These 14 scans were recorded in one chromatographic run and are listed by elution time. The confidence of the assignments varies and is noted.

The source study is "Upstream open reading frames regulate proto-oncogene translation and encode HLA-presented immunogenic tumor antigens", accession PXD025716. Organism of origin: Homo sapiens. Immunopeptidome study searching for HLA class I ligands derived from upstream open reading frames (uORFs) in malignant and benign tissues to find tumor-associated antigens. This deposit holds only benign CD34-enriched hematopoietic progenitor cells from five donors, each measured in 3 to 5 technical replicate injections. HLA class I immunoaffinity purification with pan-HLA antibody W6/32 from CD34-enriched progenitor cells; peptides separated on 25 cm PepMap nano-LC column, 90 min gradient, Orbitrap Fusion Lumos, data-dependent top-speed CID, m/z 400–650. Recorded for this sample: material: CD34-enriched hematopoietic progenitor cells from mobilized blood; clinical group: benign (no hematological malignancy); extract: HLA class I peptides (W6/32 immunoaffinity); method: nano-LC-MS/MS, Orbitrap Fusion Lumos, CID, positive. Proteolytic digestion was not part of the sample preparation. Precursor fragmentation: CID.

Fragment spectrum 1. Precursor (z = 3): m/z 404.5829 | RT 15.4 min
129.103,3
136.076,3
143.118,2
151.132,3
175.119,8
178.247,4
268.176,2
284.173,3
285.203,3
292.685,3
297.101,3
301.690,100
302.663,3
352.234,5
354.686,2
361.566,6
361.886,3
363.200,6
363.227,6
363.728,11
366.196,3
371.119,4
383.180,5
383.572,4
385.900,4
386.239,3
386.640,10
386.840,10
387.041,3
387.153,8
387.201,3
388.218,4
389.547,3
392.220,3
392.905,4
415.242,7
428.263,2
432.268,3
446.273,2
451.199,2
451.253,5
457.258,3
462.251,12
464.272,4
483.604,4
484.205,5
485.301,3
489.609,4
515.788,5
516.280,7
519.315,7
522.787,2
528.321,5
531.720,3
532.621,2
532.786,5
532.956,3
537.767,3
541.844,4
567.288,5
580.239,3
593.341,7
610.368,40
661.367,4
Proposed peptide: KRLPDGLTRR 0.90
Error: +0.9 ppm
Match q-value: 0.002
Neutral mass: 1210.727 Da
Ion assignments: 175.12 y1 | 268.18 b2-NH3 | 285.20 b2 | 292.69 y5-H2O++ | 301.69 y5++ | 361.89 y9+++ | 415.24 y3-NH3 | 428.26 int. GLTR | 432.27 y3 | 464.27 y8++ | 519.32 b9++ | 528.32 y4-NH3 | 593.34 b5-NH3 | 610.37 b5

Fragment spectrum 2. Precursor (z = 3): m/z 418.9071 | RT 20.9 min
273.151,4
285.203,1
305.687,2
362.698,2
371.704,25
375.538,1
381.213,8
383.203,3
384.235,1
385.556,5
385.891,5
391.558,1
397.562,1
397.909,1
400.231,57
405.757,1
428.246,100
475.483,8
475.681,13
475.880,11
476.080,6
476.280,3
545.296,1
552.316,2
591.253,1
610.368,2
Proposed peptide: KRDFRTYRL 0.70
Neutral mass: 1253.699 Da
Ion assignments: 285.20 b2 | 383.20 b3-NH3 | 400.23 b3 | 428.25 y6++ | 552.32 y4

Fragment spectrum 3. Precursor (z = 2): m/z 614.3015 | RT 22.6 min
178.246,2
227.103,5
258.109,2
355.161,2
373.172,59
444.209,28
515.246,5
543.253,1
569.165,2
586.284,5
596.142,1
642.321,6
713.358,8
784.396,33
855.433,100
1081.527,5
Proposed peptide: ARADEVAAAPEQ 0.99
Error: -0.6 ppm
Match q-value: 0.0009
Neutral mass: 1226.588 Da
Ion assignments: 227.10 int. PE | 258.11 y2-H2O | 355.16 y3-H2O | 373.17 y3 | 444.21 y4 | 515.25 y5 | 543.25 b5 | 586.28 y6 | 642.32 b6 | 713.36 b7 | 784.40 b8 | 855.43 b9 | 1081.53 b11

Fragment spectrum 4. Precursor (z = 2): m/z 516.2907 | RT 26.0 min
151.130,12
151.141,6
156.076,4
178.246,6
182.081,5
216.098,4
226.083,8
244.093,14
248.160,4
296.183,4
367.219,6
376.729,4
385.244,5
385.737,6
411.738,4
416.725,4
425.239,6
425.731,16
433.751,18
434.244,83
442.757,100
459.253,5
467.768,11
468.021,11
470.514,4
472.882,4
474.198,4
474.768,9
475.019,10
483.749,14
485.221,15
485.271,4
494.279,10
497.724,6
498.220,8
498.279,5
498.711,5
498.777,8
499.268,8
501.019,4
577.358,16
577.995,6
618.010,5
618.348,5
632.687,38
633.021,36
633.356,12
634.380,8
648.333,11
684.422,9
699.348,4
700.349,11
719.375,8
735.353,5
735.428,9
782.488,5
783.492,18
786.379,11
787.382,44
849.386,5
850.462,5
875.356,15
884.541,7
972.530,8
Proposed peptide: RRAPLGTNF 0.90
Error: -0.4 ppm
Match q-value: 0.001
Neutral mass: 1030.567 Da
Ion assignments: 296.18 b2-NH3 | 367.22 b3-NH3 | 376.73 b7++ | 425.24 b8-NH3++ | 433.75 b8++ | 577.36 b5-NH3 | 634.38 b6-NH3 | 648.33 y6 | 719.38 y7 | 735.43 b7-NH3

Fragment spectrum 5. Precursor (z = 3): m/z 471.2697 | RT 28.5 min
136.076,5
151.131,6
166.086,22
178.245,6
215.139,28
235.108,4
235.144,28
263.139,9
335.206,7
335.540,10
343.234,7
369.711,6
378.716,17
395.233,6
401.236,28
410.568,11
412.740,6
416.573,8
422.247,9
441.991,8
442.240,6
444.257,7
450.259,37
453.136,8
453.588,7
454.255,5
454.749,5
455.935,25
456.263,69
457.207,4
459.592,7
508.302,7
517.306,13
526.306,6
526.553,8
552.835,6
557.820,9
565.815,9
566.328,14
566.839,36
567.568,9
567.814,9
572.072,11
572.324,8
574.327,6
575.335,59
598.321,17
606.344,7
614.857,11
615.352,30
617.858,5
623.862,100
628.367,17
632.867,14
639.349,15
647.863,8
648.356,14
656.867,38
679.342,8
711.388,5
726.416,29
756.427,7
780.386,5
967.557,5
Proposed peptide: VYKKLTGKDVNF 0.99
Error: +0.1 ppm
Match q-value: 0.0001
Neutral mass: 1410.787 Da
Ion assignments: 136.08 Y immonium | 166.09 y1 | 215.14 int. LT | 235.14 a2 | 263.14 b2 | 343.23 int. KLT | 508.30 b9-H2O++ | 517.31 b9++ | 566.33 y10-H2O++ | 566.84 b10++ | 575.34 y10++ | 614.86 b11-H2O++ | 615.35 b11-NH3++ | 623.86 b11++ | 647.86 y11-H2O++ | 648.36 y11-NH3++ | 656.87 y11++ | 679.34 y6 | 780.39 y7

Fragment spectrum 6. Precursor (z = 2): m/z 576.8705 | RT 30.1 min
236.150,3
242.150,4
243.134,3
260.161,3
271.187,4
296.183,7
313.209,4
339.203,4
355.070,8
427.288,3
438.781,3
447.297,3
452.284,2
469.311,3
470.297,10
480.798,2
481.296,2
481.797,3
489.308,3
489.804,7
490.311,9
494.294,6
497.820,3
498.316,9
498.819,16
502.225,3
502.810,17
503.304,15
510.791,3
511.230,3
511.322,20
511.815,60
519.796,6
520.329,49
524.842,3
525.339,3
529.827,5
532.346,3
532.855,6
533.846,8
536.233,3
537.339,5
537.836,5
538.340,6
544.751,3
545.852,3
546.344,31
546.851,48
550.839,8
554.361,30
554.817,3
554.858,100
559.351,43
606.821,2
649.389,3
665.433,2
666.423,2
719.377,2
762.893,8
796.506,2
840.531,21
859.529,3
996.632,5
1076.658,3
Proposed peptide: RRRLTPLQL 0.99
Error: +1.2 ppm
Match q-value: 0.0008
Neutral mass: 1151.726 Da
Ion assignments: 242.15 y2-H2O | 243.13 y2-NH3 | 260.16 y2 | 296.18 b2-NH3 | 313.21 b2 | 339.20 int. PLQ | 438.78 b7-NH3++ | 447.30 b7++ | 452.28 b3-NH3 | 469.31 b3 | 470.30 y4 | 490.31 y8-NH3++ | 498.82 y8++ | 502.81 b8-NH3++ | 511.32 b8++ | 665.43 b5-H2O | 840.53 y7 | 996.63 y8

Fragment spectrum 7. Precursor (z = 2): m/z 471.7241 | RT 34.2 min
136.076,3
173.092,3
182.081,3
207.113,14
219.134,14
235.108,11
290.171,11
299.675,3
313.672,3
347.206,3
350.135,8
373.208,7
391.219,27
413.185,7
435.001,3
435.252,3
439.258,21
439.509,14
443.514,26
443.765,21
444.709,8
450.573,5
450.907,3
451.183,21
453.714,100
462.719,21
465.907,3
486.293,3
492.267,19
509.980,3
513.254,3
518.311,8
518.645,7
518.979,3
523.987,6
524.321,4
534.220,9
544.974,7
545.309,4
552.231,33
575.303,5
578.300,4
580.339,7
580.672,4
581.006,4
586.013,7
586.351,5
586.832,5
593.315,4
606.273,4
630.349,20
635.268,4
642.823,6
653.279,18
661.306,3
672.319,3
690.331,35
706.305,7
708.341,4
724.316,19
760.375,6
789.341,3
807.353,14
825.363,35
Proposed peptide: AYDTTTATV 0.99
Error: -0.6 ppm
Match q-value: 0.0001
Neutral mass: 941.434 Da
Ion assignments: 136.08 Y immonium | 173.09 int. TA | 207.11 a2 | 219.13 y2 | 235.11 b2 | 290.17 y3 | 350.14 b3 | 373.21 y4-H2O | 391.22 y4 | 451.18 b4 | 462.72 parent-H2O++ | 492.27 y5 | 534.22 b5-H2O | 552.23 b5 | 575.30 y6-H2O | 593.32 y6 | 635.27 b6-H2O | 653.28 b6 | 690.33 y7-H2O | 706.31 b7-H2O | 708.34 y7 | 724.32 b7 | 807.35 b8-H2O | 825.36 b8

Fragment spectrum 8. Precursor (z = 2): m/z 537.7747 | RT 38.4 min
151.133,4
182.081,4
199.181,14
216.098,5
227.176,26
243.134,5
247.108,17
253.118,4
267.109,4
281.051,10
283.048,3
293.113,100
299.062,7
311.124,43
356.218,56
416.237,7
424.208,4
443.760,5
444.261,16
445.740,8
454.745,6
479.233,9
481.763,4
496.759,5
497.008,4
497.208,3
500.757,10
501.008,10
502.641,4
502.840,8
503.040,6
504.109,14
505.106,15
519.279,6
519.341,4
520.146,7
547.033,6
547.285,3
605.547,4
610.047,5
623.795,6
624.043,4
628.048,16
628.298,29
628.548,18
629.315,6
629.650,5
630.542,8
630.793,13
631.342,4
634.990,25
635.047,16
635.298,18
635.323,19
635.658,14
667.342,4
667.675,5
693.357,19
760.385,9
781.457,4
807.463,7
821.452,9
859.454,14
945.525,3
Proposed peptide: SQVEDLERV 0.90
Error: -0.4 ppm
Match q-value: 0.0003
Neutral mass: 1073.535 Da
Ion assignments: 216.10 b2 | 479.23 b8++ | 631.34 y5 | 760.39 y6 | 859.45 y7

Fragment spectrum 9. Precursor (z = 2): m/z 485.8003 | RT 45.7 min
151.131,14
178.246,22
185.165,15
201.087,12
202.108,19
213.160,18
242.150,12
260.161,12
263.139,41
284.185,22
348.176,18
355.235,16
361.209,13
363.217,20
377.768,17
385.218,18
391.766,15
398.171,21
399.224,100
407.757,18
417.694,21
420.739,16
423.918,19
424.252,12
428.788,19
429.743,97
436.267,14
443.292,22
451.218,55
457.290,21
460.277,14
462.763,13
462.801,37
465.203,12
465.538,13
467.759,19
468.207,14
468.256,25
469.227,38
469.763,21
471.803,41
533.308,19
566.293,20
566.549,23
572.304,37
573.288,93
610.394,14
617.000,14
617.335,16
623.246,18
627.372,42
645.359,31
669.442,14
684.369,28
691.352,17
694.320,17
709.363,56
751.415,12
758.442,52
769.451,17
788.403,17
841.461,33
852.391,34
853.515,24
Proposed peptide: VLINAVKDV 0.90
Error: +0.2 ppm
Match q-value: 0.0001
Neutral mass: 969.586 Da
Ion assignments: 185.17 a2 | 213.16 b2 | 361.21 y3 | 436.27 y8++ | 460.28 y4 | 610.39 b6 | 645.36 y6 | 758.44 y7 | 853.52 b8
Looks chimeric with: YAYPQASAV/2 at m/z 485.24, with 398.17 b3 | 572.30 y6 | 694.32 b6 | 852.39 b8

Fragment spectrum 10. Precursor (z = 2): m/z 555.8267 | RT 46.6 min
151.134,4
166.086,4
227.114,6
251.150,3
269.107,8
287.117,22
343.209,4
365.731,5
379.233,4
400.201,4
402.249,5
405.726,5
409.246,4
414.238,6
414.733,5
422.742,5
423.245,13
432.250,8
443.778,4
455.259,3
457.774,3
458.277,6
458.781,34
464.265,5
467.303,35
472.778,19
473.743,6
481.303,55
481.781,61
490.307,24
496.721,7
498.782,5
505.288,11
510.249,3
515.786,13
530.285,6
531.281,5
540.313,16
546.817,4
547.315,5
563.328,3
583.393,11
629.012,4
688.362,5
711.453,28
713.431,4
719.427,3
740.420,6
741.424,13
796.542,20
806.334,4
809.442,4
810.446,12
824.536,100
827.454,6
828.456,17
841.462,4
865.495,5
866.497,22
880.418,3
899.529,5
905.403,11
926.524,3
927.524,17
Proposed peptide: IRTVIQIHM 0.99
Error: +0.8 ppm
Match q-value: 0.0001
Neutral mass: 1109.639 Da
Ion assignments: 269.11 y2-H2O | 287.12 y2 | 400.20 y3 | 481.30 b8++ | 510.25 y4-H2O | 546.82 parent-H2O++ | 547.32 parent-NH3++ | 583.39 b5 | 711.45 b6 | 740.42 y6 | 796.54 a7 | 824.54 b7 | 841.46 y7

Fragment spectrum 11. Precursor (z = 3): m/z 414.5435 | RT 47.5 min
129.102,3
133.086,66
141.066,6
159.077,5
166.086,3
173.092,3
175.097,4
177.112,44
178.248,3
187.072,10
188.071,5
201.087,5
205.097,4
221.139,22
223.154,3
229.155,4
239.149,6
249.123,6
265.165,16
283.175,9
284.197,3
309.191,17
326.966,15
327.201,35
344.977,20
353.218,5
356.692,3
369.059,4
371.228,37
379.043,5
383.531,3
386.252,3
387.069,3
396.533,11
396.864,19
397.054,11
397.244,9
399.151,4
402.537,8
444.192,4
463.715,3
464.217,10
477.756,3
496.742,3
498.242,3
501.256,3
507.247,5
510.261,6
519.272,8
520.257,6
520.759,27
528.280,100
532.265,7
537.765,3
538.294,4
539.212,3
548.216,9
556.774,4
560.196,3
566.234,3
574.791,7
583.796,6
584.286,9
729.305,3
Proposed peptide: GETELKELHW 0.99
Error: -0.1 ppm
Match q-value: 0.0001
Neutral mass: 1240.609 Da
Ion assignments: 159.08 a2 | 187.07 b2 | 205.10 y1 | 353.22 int. ELK-H2O | 356.69 y5++ | 371.23 int. ELK | 399.15 b4-H2O | 477.76 y7++ | 510.26 b9-H2O++ | 519.27 b9++ | 528.28 y8++ | 583.80 y9-H2O++ | 584.29 y4

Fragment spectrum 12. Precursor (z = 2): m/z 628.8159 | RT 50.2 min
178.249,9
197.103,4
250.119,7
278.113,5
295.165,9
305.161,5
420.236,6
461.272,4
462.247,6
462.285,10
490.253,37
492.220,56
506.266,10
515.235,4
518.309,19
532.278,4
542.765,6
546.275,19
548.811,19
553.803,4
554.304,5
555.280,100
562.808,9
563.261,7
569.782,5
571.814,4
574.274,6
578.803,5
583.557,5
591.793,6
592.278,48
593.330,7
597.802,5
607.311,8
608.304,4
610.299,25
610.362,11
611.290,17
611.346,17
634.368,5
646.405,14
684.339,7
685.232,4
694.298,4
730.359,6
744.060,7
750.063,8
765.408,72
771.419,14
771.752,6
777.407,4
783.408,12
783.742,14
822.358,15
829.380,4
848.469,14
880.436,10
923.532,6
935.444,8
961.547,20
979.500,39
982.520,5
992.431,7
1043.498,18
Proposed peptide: GRYDMAQLRF 0.99
Error: +3.2 ppm
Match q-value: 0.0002
Neutral mass: 1255.617 Da
Ion assignments: 197.10 b2-NH3 | 305.16 y2-NH3 | 492.22 b4 | 546.28 b9++ | 591.79 y9-NH3++ | 634.37 y5 | 694.30 b6 | 765.41 y6 | 822.36 b7 | 880.44 y7 | 935.44 b8 | 1043.50 y8

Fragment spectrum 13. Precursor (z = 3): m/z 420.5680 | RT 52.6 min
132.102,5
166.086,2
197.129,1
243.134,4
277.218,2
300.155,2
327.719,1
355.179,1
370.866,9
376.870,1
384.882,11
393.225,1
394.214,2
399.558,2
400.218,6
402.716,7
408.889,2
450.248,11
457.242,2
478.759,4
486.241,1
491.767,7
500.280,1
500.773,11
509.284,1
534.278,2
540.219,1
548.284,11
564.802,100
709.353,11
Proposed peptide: RRYFYLTQL 0.90
Error: -0.1 ppm
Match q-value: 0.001
Neutral mass: 1258.682 Da
Ion assignments: 132.10 y1 | 243.13 y2-NH3 | 450.25 b6++ | 491.77 b7-H2O++ | 500.77 b7++ | 564.80 b8++

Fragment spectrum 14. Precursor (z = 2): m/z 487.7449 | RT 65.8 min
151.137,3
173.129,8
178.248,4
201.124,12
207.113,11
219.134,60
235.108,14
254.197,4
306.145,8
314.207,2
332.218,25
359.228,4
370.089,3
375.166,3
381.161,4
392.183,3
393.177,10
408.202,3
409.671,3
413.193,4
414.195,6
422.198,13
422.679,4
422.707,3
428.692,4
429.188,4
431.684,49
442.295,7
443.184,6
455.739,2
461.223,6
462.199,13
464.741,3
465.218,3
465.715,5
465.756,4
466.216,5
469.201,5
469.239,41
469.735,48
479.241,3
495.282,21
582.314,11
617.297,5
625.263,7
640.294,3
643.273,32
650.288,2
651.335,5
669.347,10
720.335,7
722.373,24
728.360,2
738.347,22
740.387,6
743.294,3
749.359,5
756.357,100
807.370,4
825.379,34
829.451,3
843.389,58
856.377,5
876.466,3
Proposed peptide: YAASSYLSL 0.99
Error: -0.4 ppm
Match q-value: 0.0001
Neutral mass: 973.475 Da
Ion assignments: 201.12 y2-H2O | 207.11 a2 | 219.13 y2 | 235.11 b2 | 306.15 b3 | 314.21 y3-H2O | 332.22 y3 | 375.17 b4-H2O | 393.18 b4 | 462.20 b5-H2O | 495.28 y4 | 582.31 y5 | 625.26 b6-H2O | 643.27 b6 | 651.34 y6-H2O | 669.35 y6 | 722.37 y7-H2O | 728.36 a7 | 738.35 b7-H2O | 740.39 y7 | 756.36 b7 | 825.38 b8-H2O | 843.39 b8